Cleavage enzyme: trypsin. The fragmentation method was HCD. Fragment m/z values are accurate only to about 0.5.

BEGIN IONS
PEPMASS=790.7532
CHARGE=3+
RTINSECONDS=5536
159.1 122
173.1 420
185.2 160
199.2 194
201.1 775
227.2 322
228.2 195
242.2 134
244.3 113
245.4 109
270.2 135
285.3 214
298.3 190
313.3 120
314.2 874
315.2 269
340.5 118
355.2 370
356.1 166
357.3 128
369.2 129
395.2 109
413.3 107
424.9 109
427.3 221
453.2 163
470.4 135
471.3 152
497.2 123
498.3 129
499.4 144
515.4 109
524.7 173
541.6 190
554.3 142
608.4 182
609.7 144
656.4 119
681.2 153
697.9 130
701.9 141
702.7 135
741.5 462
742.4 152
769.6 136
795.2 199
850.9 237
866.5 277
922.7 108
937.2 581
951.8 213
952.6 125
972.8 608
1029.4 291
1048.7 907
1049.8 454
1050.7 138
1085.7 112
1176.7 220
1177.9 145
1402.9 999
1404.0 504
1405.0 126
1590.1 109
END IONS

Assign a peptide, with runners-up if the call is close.
AELLAGVQWPEQPPLPERPDK
Posterior probability: 99%

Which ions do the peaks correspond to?
159.1,immonium W
173.1,a_2
201.1,b_2
244.3,y_2-H2O
314.2,b_3
427.3,b_4
470.4,a_5
498.3,b_5 or y_4-NH3
515.4,y_4
741.5,y_6
742.4,y_6+i
795.2,y_13²⁺
937.2,y_16²⁺
951.8,y_8
952.6,y_8+i
972.8,y_17²⁺
1029.4,y_18²⁺
1048.7,y_9
1049.8,y_9+i
1085.7,y_19²⁺
1176.7,y_10
1177.9,y_10+i
1402.9,y_12
1404.0,y_12+i

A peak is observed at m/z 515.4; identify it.
m/z 515.4 is identified as y_4, representing the last 4 residues (RPDK), charge 1+.